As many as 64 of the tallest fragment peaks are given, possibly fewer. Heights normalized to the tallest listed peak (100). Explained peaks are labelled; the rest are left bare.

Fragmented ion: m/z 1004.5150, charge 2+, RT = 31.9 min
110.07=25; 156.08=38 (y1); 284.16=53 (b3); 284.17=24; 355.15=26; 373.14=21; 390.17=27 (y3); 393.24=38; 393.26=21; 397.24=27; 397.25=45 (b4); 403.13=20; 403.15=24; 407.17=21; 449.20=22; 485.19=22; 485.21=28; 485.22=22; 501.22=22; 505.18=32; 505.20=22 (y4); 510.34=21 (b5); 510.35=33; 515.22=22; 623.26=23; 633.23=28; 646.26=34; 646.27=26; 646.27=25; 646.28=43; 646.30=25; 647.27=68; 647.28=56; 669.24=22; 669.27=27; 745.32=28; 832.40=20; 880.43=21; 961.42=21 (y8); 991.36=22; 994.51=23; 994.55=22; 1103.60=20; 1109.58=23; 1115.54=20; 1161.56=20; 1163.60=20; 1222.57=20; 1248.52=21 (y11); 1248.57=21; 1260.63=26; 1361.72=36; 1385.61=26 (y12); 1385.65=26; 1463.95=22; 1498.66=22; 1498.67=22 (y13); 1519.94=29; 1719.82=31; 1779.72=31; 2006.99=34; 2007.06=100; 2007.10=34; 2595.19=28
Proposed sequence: SPVLIIHGTEDEVIDFSH
Posterior probability: 98%
PTMs: none
Elemental formula: C90H138N22O30
Mass error: +10.2 ppm
Bond coverage: 9 of 17
Residues whose order the peaks leave open: S1-V3, G8-E10, D11-I14, F16-S17

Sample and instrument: Organism of origin: Homo sapiens. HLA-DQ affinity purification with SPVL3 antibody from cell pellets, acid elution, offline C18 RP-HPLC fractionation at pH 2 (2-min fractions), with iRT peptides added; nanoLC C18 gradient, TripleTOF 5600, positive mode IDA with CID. Sample conditions: run type: fraction series; strain: IHW09063; material: HLA-homozygous B lymphoblastoid cells; medium: RPMI with 15% fetal bovine serum and sodium pyruvate; extract: HLA-DQ-bound peptides (SPVL3 antibody affinity eluate); fraction: RP-HPLC fraction 23. Measurement was carried out with no protease digestion. The data come from TripleTOF 5600.